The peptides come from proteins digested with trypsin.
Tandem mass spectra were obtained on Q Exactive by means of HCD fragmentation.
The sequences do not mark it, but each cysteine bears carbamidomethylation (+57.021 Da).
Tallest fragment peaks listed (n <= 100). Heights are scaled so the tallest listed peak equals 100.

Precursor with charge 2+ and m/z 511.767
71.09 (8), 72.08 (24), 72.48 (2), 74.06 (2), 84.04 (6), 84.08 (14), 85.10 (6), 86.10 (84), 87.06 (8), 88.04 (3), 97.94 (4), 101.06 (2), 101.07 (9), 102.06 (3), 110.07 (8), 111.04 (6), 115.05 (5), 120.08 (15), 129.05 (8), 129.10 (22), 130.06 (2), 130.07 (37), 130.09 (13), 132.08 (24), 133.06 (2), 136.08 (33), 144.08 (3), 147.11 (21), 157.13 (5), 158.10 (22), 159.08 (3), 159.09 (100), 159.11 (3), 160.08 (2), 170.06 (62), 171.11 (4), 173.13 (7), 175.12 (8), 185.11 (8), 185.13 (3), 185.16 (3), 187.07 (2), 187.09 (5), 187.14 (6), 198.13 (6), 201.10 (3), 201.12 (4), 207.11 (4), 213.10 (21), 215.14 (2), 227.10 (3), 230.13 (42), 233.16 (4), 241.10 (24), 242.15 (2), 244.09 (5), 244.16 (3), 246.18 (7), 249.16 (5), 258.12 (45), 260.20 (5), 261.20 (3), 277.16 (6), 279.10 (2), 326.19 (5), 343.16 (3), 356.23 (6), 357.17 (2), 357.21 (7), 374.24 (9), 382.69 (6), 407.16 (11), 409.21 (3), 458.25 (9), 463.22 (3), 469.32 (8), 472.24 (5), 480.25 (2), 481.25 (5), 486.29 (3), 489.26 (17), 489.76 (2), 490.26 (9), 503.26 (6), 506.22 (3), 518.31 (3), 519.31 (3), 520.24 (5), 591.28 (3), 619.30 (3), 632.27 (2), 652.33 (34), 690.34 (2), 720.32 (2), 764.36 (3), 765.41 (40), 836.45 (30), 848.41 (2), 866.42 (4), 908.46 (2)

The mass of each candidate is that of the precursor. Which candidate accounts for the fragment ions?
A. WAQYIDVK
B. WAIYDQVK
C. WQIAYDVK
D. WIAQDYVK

Final answer: B, WAIYDQVK. Matched b and y ions per candidate: 5 for A, 8 for B, 3 for C and 4 for D.

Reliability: very strong, 99%
Peak identities: y1 at 147.11, y2 at 246.18, y3 at 374.24, y4 at 489.26, y5 at 652.33, y6 at 765.41, y7 at 836.45, b2 at 258.12, y1-H2O at 129.10, y1-NH3 at 130.09, y3-H2O at 356.23, y3-NH3 at 357.21, y4-NH3 at 472.24, a2 at 230.13, precursor-NH3++ at 503.26, internal AI-CO at 157.13, internal AI at 185.13, internal DQ at 244.09, internal IY-CO at 249.16, internal IY at 277.16, internal YD at 279.10, internal DQV at 343.16, internal YDQ at 407.16, internal YDQV at 506.22, internal IYDQ at 520.24, Imm-V at 72.08, Imm-Q-NH3 at 84.04, Imm-K-NH3 at 84.08, Imm-L/I at 86.10, Imm-D at 88.04, Imm-Q at 101.07, Imm-Y at 136.08, Imm-W at 159.09